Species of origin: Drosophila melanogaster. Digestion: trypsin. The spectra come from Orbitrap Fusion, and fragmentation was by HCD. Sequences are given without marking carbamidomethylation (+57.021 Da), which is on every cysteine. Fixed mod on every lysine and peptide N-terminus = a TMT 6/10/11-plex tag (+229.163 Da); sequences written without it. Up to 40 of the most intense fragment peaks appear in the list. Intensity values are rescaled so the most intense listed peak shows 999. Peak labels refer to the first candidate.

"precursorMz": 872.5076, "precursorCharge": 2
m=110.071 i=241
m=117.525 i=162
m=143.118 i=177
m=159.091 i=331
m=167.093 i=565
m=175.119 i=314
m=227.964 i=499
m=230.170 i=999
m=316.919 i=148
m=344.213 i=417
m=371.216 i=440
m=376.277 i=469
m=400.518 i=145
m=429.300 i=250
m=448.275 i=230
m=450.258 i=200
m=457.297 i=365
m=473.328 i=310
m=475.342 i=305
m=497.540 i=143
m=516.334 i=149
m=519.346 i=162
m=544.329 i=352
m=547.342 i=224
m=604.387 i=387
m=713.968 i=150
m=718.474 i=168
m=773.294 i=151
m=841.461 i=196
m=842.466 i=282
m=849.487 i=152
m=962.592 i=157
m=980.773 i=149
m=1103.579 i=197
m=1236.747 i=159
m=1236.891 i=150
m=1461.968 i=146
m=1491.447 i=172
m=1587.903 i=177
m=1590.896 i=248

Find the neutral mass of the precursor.
1743.001 Da = 2 × (m/z − 1.00728).

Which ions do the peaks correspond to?
y1 +K (376.277); y2 +V (475.342); y3 +E (604.387); b1 +N (344.213); b2 +L (457.297); b3 +S (544.329); b6 +PAE (841.461); a2 (429.300); a3 (516.334); immonium W (159.091); whole tag (230.170)

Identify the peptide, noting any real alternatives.
  NLSPAEWIEVK: 0.99

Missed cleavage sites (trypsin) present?
No missed sites.

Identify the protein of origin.
Nuclear pore complex protein Nup160 homolog (Nup160, Q9VKJ3), residues 19 to 29.

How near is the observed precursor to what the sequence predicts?
Using the theoretical m/z of 872.5059, one obtains an error of +1.9 ppm.

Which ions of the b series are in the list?
b1, b2, b3 and b6.